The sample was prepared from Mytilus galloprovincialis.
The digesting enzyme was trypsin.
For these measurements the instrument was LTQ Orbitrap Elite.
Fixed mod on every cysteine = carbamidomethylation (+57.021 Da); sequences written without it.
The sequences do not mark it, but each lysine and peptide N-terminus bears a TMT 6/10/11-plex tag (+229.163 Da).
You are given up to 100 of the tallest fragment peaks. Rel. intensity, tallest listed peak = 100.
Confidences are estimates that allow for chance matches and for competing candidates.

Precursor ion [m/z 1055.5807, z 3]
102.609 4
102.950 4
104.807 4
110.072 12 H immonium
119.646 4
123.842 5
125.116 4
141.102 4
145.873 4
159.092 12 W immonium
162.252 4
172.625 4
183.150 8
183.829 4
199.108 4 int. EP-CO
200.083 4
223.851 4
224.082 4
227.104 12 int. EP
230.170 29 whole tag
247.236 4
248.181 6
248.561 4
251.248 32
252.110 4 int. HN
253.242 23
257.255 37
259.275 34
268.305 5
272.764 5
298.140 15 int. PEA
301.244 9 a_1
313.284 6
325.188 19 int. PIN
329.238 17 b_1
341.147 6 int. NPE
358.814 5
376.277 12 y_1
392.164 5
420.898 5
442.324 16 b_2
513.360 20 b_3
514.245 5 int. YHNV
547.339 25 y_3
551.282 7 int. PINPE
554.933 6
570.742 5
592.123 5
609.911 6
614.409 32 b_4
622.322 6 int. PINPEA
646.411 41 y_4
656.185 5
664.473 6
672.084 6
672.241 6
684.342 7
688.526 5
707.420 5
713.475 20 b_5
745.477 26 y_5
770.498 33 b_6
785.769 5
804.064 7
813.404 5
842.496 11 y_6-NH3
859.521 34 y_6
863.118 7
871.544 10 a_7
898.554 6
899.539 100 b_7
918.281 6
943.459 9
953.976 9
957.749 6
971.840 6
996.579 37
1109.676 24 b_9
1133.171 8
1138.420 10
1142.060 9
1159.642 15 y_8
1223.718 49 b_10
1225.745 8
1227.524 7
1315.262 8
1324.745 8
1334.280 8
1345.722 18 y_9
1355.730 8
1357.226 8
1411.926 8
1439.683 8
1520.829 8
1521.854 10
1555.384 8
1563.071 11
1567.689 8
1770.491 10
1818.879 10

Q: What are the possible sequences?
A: VLATVGEPINPEAWLWYHNVVGNK
Conf.: confident
Not ruled out: none close

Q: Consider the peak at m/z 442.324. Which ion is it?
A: m/z 442.324 = b_2; the first 2 residues (VL), charge 1+.

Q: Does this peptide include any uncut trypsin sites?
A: No missed sites.

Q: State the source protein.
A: acetate--CoA ligase (MGAL_10B092224A, A0A8B6DFH9), residues 8 to 31.